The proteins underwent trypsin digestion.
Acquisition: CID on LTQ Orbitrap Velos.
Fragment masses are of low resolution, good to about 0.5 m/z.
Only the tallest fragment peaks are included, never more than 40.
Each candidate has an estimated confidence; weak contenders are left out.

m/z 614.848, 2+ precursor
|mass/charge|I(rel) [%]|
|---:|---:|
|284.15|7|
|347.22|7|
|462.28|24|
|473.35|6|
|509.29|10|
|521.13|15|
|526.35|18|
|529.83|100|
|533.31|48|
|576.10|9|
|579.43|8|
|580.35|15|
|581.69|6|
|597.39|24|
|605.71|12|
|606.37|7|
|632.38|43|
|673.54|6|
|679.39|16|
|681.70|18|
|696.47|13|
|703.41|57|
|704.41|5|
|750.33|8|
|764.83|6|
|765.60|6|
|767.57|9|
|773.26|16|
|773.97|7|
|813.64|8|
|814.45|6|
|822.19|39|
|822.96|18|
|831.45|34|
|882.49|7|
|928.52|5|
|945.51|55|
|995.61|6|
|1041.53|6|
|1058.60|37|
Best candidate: AVLNQAVADLSK, 99%
Modified residues: none
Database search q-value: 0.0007
Order not fixed by the main ion series: A1-V2, S11-K12
Interpreted peaks:
y3+: 347.22
y4+: 462.28
y5+: 533.31
y6+: 632.38
y7+: 703.41
y8+: 831.45
y9+: 945.51
y9++: 473.35
y10+: 1058.60
y10++: 529.83
b3+: 284.15
b5+: 526.35
b6+: 597.39
b7+: 696.47
b8+: 767.57
b9+: 882.49
b10+: 995.61
y9-NH3+: 928.52
y10-NH3+: 1041.53
b5-NH3+: 509.29
b6-NH3+: 580.35
b7-NH3+: 679.39
precursor-H2O++: 605.71
y7+ isotope: 704.41